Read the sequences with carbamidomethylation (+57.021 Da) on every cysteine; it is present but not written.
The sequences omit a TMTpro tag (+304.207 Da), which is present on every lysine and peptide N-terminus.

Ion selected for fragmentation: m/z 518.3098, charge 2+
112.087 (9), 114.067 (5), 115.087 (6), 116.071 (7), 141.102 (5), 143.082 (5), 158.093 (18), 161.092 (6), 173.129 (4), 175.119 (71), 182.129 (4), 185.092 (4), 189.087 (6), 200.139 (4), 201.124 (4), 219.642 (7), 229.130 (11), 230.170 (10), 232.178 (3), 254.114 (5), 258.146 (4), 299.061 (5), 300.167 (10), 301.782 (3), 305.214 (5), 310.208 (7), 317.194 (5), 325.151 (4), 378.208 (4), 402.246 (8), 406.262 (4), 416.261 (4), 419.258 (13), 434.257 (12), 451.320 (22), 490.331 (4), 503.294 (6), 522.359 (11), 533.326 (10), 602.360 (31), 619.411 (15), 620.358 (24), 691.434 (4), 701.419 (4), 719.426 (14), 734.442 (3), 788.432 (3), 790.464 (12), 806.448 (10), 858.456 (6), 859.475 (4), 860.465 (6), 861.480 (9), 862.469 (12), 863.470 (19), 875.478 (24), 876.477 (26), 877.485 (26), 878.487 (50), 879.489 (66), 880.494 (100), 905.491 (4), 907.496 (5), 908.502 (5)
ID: EVSVAAR
Certainty: very high
Runners-up: nothing close
Matched intensity: 32%; Bond coverage: 6 of 6; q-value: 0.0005; Neutral mass: 1034.605 Da; Stretches of unproven order: none
Peak assignments: y(1) = 175.119; y(3) = 317.194; y(4) = 416.261; y(5) = 503.294; y(6) = 602.360; b(1) = 434.257; b(2) = 533.326; b(3) = 620.358; b(4) = 719.426; b(5) = 790.464; y(1)-NH3 = 158.093; y(2)-NH3 = 229.130; y(3)-NH3 = 300.167; b(4)-H2O = 701.419; a(1) = 406.262; a(4) = 691.434; internal SVA = 258.146; immonium R-NH3 = 112.087; tag ion = 305.214

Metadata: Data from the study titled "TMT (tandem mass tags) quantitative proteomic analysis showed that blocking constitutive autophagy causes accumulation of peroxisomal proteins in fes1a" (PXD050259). In terms of species, the sample is from Arabidopsis thaliana. Recorded for this sample: material: seedlings; medium: MS solid medium. The enzyme used for digestion was trypsin. Mass spectrometer Q Exactive HF, fragmentation HCD.